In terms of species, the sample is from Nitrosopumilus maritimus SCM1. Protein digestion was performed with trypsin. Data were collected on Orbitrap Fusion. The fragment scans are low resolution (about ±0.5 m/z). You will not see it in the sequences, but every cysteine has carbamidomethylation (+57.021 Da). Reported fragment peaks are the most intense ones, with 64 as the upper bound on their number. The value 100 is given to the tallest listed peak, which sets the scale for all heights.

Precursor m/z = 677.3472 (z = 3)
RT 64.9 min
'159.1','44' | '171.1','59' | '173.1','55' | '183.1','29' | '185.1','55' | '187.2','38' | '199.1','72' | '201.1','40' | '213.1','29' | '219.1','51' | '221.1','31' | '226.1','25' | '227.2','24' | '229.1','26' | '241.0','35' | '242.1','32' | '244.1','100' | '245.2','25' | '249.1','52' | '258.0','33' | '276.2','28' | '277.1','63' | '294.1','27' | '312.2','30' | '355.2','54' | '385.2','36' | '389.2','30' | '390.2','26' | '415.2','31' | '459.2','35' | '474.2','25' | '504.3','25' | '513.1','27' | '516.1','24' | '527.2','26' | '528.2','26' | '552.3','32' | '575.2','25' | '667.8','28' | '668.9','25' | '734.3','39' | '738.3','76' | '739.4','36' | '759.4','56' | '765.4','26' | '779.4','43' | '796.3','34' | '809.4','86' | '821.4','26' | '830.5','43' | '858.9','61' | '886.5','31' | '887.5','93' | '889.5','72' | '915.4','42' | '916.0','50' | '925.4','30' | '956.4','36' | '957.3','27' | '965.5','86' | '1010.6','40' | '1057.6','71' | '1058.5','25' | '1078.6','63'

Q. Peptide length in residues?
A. Number of residues: 19.

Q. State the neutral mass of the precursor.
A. Multiplying (m/z − 1.00728) by 3 gives a neutral mass of 2029.020 Da.

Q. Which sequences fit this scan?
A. VVLQGFGNASTFAGEYLEK
Posterior probability: 99%

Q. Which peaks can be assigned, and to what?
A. [(171.1, "a_2"), (199.1, "b_2"), (276.2, "y_2"), (294.1, "b_3-H2O"), (312.2, "b_3"), (389.2, "y_3"), (552.3, "y_4"), (738.3, "y_6"), (739.4, "y_6 isotope"), (796.3, "y_15²⁺"), (809.4, "y_7"), (821.4, "b_16²⁺"), (886.5, "b_9"), (956.4, "y_8"), (957.3, "y_8 isotope"), (1057.6, "y_9"), (1058.5, "y_9 isotope")]

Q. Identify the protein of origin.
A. Glutamate dehydrogenase (Nmar_1312, A9A2G9), residues 222 to 240.